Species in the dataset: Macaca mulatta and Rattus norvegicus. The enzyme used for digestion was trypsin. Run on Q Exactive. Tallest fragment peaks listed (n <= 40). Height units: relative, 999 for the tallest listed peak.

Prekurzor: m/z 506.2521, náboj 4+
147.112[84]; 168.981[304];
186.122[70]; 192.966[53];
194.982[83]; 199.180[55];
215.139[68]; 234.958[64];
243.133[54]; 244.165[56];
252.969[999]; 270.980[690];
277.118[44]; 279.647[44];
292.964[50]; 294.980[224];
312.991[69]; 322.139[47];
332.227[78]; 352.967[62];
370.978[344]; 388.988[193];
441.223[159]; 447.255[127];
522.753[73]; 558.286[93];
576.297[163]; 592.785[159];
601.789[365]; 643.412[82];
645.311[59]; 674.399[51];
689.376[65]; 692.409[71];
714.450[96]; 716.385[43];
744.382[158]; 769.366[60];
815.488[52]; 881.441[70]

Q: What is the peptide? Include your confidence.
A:
1) RGQTCVVHYTGMLEDGKK - 0.99

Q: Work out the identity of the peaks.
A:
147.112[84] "y1"; 168.981[304] "?";
186.122[70] "?"; 192.966[53] "?";
194.982[83] "?"; 199.180[55] "?";
215.139[68] "?"; 234.958[64] "?";
243.133[54] "?"; 244.165[56] "?";
252.969[999] "?"; 270.980[690] "?";
277.118[44] "?"; 279.647[44] "y5-H2O²⁺";
292.964[50] "?"; 294.980[224] "?";
312.991[69] "?"; 322.139[47] "int. YTG";
332.227[78] "y3"; 352.967[62] "?";
370.978[344] "?"; 388.988[193] "?";
441.223[159] "b8²⁺"; 447.255[127] "y4";
522.753[73] "b9²⁺"; 558.286[93] "y5-H2O";
576.297[163] "y5"; 592.785[159] "b11-H2O²⁺";
601.789[365] "b11²⁺"; 643.412[82] "?";
645.311[59] "b6"; 674.399[51] "?";
689.376[65] "y6"; 692.409[71] "?";
714.450[96] "?"; 716.385[43] "a7";
744.382[158] "b7"; 769.366[60] "?";
815.488[52] "?"; 881.441[70] "b8"